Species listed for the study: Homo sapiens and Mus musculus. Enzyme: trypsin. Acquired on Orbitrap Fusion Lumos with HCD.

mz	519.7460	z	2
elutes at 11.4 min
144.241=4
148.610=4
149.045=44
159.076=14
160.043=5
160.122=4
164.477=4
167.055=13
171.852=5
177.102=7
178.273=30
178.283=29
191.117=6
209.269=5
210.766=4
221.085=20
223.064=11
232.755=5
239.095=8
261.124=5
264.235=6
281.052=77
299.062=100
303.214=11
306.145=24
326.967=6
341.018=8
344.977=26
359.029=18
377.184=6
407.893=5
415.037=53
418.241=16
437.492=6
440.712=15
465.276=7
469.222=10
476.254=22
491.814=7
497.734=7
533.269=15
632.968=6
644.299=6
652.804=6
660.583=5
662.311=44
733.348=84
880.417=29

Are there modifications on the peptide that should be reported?
No reportable modification.

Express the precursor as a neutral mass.
1037.477 Da, i.e. (m/z − 1.00728) × 2.

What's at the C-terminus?
It is lysine (K).

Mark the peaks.
* 303.214 = y2
* 418.241 = y3
* 533.269 = y4
* 662.311 = y5
* 733.348 = y6
* 880.417 = y7
* 440.712 = y7^2
* 469.222 = y8^2
* 159.076 = b2
* 306.145 = b3
* 377.184 = b4
* 644.299 = y5-H2O

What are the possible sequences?
  TGFAEDDRK: high, 99%